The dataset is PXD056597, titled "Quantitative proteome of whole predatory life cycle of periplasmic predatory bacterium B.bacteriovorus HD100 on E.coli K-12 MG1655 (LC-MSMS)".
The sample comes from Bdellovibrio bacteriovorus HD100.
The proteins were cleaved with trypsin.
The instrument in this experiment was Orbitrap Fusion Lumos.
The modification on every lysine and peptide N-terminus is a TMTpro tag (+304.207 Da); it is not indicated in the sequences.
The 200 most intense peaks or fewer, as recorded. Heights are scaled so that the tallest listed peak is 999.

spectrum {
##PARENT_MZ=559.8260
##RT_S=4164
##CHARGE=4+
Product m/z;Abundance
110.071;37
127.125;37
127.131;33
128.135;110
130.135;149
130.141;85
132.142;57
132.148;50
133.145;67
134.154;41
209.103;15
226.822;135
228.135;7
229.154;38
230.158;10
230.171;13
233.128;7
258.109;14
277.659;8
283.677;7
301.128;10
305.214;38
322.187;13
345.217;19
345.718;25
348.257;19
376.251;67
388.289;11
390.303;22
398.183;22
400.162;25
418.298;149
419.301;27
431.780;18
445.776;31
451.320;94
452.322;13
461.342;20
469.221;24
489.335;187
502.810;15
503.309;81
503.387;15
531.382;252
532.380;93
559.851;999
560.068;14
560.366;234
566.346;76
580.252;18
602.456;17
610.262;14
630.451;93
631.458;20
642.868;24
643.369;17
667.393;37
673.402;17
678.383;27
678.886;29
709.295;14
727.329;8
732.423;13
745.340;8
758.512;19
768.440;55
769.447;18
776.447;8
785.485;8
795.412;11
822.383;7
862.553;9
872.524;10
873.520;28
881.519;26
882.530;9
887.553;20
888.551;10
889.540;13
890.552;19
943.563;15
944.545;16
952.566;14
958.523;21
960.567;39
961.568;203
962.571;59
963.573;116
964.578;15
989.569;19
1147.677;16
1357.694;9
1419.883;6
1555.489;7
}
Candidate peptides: {"LLVQEPYHAITTDK": "99%"}
Mods: only the fixed ones | Chemical formula: C90[13C]14H168N20[15N]4O29 | Precursor mass error: -0.5 ppm | Matched intensity: 42% | Protein: Putative transcriptional regulator (Bd2155, Q6ML63) | Location: 39-52 | Taxon: Bdellovibrio bacteriovorus | Neutral mass: 2235.275 Da | Order not shown by the fragments: P6-Y7
Fragment assignments: 110.07 immonium H, 127.13 reporter, 127.13 reporter, 128.14 reporter, 130.14 reporter, 130.14 reporter, 132.14 reporter, 132.15 reporter, 133.15 reporter, 134.15 reporter, 283.68 y2^2, 305.21 cleaved tag, 322.19 internal-HAI, 390.30 a1, 398.18 internal-PYH, 418.30 b1, 419.30 b1 isotope, 451.32 y1, 452.32 y1 isotope, 469.22 internal-PYHA, 503.39 a2, 531.38 b2, 532.38 b2 isotope, 566.35 y2, 602.46 a3, 630.45 b3, 631.46 b3 isotope, 642.87 b8^2, 643.37 b8^2 isotope, 667.39 y3, 678.38 b9^2, 678.89 b9^2 isotope, 758.51 b4, 768.44 y4, 769.45 y4 isotope, 776.45 b11-H2O^2, 795.41 y11-NH3^2, 881.52 y5, 887.55 b5, 888.55 b5 isotope, 952.57 y6, 1147.68 b7